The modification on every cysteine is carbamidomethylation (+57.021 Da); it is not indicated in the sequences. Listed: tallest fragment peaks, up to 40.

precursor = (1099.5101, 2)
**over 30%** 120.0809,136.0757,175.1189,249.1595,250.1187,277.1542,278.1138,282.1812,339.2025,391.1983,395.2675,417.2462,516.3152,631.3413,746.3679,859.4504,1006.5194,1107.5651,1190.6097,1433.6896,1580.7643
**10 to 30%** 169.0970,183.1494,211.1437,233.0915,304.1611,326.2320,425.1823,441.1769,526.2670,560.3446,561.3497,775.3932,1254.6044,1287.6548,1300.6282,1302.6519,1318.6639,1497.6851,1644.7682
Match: IYNYFDQM(+15.99)TFLDDVLER (confidence 99%)
PTMs: oxidation on M8; Formula: C100H144N22O32S; Calculated monoisotopic mass: 2197.0038 Da; Precursor error: +0.9 ppm; Explained intensity: 77%; Bond coverage: 14 of 16; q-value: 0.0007; From protein: Uncharacterized protein LOC118272092 (LOC118272092, A0A9R0EMP6); Residues: 97-113; Taxon: Spodoptera frugiperda
Fragment matches:
391.1983,b3
136.0757,Y immonium
278.1138,int. YN
175.1189,y1
631.3413,y5
1107.5651,y9
249.1595,a2
1433.6896,y12-CH4SO
277.1542,b2
516.3152,y4
250.1187,int. YN-CO
1580.7643,y13-CH4SO
746.3679,y6
1190.6097,y10-CH4SO
859.4504,y7
1006.5194,y8
120.0809,F immonium
417.2462,y3
1497.6851,y12
304.1611,y2
1254.6044,y10
1318.6639,y11-CH4SO
441.1769,int. YNY
1644.7682,y13
425.1823,int. NYF

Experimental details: The study's record names Spodoptera frugiperda and Trichoplusia ni. Sample conditions: strain: Sf21; material: cells; extract: tryptic peptides, high pH reversed-phase prefractionated; method: MaxQuant Andromeda peak list, HCD FTMS. The protease here was trypsin. Fragment m/z values are singly charged equivalents where a charge could be assigned, and as recorded otherwise.